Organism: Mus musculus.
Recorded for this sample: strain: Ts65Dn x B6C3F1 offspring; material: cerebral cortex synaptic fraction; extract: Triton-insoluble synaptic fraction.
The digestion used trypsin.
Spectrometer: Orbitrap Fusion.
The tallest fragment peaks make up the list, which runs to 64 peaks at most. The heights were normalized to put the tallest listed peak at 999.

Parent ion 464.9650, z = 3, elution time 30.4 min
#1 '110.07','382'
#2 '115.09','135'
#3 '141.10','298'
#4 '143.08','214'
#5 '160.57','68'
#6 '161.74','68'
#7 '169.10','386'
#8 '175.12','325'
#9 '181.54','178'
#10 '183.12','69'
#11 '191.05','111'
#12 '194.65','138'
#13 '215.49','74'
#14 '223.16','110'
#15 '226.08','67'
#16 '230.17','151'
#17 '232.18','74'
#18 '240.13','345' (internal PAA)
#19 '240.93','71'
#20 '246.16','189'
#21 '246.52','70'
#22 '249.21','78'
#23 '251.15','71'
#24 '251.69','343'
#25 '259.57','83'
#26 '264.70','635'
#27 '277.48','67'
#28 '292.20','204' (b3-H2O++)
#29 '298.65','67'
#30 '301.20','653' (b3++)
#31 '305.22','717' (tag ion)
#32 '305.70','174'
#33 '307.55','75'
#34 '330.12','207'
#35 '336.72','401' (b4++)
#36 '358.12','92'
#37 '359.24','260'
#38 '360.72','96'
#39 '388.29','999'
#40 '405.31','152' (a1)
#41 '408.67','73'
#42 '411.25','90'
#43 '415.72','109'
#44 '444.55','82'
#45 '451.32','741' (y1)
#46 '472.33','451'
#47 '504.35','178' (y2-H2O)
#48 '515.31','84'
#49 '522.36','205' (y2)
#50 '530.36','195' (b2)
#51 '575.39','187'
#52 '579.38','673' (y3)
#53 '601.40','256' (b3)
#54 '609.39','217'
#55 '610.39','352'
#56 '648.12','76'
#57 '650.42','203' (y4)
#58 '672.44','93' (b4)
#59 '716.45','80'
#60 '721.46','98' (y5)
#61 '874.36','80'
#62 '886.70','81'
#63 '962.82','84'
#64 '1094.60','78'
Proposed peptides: {"K(tmtpro)PAAAAGAK(tmtpro)": "95%"}
Formula: C50[13C]14H111N13[15N]4O16
Theoretical neutral mass: 1391.8746 Da
Share of listed intensity explained: 37%
Cleavages seen: 7 of 8
Observed mass: 1391.873 Da
Residues the ladder does not order: K1-P2